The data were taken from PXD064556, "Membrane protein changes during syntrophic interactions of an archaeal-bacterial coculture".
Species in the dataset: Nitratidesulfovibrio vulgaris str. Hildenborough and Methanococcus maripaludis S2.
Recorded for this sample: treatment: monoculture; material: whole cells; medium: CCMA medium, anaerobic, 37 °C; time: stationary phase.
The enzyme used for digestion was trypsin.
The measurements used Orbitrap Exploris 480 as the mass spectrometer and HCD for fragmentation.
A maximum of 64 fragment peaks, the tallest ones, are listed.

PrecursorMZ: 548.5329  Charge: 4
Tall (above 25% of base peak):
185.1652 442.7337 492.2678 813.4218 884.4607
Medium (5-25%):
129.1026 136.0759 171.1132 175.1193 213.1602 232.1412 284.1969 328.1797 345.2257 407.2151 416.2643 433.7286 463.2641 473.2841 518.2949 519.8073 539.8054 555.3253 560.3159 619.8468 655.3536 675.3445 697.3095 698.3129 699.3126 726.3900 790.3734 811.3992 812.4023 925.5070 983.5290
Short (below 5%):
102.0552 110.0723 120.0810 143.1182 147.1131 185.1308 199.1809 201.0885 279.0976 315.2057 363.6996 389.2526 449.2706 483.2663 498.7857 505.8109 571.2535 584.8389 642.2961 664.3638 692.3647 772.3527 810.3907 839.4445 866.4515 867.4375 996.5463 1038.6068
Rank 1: NKLRENGLIAEYDDSGAIGR (very strong, 99%)
PTMs: none
Calculated monoisotopic mass: 2190.1029 Da
Mass error: -0.2 ppm
From protein: Glycine--tRNA ligase (glyS, Q6M0Q7)
Observed mass: 2190.102 Da
Order not shown by the fragments: N1-L8
Ions assigned:
- Imm-E, 102.0552
- Imm-Y, 136.0759
- y1, 175.1193
- y2, 232.1412
- int. GLI, 284.1969
- y3, 345.2257
- y4, 416.2643
- b8++, 463.2641
- y5, 473.2841
- b9++, 519.8073
- b10++, 555.3253
- y6, 560.3159
- b11++, 619.8468
- y7, 675.3445
- y8-H2O, 772.3527
- y8, 790.3734
- b9, 1038.6068